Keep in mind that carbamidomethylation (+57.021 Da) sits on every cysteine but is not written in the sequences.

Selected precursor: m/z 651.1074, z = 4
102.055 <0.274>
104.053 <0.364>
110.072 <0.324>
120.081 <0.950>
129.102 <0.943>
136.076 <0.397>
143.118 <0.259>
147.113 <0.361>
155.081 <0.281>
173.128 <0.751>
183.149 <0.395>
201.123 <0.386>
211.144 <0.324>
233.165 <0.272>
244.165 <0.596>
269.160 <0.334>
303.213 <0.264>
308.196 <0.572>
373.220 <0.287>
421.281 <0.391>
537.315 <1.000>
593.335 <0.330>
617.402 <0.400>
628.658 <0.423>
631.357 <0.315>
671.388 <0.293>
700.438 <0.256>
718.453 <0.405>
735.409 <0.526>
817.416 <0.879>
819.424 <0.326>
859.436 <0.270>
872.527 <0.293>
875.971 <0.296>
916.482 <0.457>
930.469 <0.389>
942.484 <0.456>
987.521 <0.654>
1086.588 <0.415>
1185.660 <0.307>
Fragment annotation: 147.113 is y1 +K, 303.213 is y2 +R, 631.357 is y6, 817.416 is y8 +GE, 916.482 is y9 +V, 987.521 is y10 +A, 1086.588 is y11 +V, 1185.660 is y12 +V, 593.335 is y12++, 735.409 is y16++, 942.484 is y20++, 628.658 is y20+++, 211.144 is b2 +LP, 308.196 is b3 +P, 421.281 is b4 +L, 617.402 is b6 +PV, 718.453 is b7 +T, 872.527 is b9 +PG, 129.102 is y1-H2O, 700.438 is b7-H2O, 183.149 is a2, 155.081 is int. PG, 173.128 is int. VT-CO, 201.123 is int. VT, 102.055 is E immonium, 104.053 is M immonium
Leading candidate: LPPLPVTPGMEGAGVVVAVGEGVGDRK
ID confidence: 95%
Chemical formula: C115H193N31O35S; Error: +0.3 ppm; Intensity explained: 66%; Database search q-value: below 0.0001; Source protein: Synaptic vesicle membrane protein VAT-1 homolog (Vat1, Q62465); Species: Mus musculus; Residues whose order the peaks leave open: L1-P2, P5-V6, P8-G9, M10-E11, G12-V15, G20-E21, G22-D25

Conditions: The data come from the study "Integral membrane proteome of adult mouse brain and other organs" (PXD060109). The sample was taken from Mus musculus. Sample conditions: genotype: wild type; material: lung; extract: integral membrane fraction (carbonate-extracted); time: adult. The sample was digested using trypsin.